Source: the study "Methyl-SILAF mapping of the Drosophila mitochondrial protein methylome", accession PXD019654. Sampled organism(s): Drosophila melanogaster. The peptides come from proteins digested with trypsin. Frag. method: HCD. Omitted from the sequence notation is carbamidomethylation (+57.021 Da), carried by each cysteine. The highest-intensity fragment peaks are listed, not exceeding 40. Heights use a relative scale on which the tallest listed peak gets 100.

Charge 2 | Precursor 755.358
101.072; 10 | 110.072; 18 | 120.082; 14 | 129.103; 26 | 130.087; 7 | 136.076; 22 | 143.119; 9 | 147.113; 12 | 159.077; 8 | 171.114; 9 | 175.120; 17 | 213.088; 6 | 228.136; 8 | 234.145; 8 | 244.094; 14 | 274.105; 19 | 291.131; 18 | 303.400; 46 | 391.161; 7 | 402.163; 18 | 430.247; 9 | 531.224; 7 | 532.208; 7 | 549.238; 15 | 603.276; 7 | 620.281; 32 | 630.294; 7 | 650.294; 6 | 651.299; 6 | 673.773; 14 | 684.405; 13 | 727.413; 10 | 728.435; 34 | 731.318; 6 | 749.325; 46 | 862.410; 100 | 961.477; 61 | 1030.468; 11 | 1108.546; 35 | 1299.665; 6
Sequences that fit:
1. TGDQFVLEAN(-17.03)GYGR (confidence 0.40)
Measured neutral mass: 1508.701 Da
Marked peaks: 862.410 is y8; 749.325 is y7; 1108.546 is y10; 620.281 is y6; 136.076 is Y immonium; 274.105 is b3; 402.163 is b4; 175.120 is y1; 549.238 is b5; 120.082 is F immonium; 244.094 is int(DQ); 101.072 is Q immonium; 159.077 is b2; 630.294 is b6-H2O; 532.208 is b5-NH3; 531.224 is b5-H2O; 391.161 is int(DQF); 731.318 is y7-H2O